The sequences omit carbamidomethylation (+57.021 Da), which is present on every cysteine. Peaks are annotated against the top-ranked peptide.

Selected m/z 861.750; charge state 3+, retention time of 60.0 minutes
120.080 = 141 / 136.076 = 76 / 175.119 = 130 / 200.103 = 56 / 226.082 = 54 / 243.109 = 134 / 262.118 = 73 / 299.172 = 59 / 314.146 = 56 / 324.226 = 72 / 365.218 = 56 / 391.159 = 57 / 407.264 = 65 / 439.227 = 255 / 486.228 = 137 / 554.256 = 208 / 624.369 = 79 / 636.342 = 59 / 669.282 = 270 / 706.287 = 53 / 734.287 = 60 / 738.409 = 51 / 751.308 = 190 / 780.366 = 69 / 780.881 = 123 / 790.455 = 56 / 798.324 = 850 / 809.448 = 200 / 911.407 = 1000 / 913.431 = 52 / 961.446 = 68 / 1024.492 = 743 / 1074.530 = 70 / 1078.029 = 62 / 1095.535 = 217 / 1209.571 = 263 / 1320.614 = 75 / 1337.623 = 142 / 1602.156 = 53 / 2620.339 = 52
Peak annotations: 175.119 is y1 +R, 439.227 is y3 +TY, 554.256 is y4 +D, 669.282 is y5 +D, 798.324 is y6 +E, 911.407 is y7 +L, 1024.492 is y8 +L, 1095.535 is y9 +A, 1209.571 is y10 +N, 1337.623 is y11 +Q, 262.118 is b2 +FN, 391.159 is b3 +Q[Deamidated], 751.308 is b6 +TMQ, 961.446 is b8 +PL, 1074.530 is b9 +L, 1320.614 is y11-NH3, 734.287 is b6-NH3, 200.103 is AQ internal, 243.109 is QN internal, 299.172 is NAL internal, 314.146 is AQN internal, 324.226 is PLL internal, 624.369 is PLLTAQ internal, 120.080 is Imm-F, 136.076 is Imm-Y
Proposed peptide: FNQ[Deamidated]TMQPLLTAQNALLEDDTYR [85%]; alternatively FN[Deamidated]QTMQPLLTAQNALLEDDTYR [5%]
Localization is not certain.
Molecular formula: C112H175N29O39S
Monoisotopic mass: 2582.2323 Da
Matched intensity: 82%
Cleavages seen: 15 of 21
From protein: CMP-N-acetylneuraminate-beta-galactosamide-alpha-2,3-sialyltransferase 1 (ST3GAL1, Q11201)
Order not shown by the fragments: F1-N2, T4-Q6, P7-L8, T10-A11, T20-Y21

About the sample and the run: The biological source of the sample is Homo sapiens. The proteins underwent trypsin digestion. Which fragmentation method? HCD.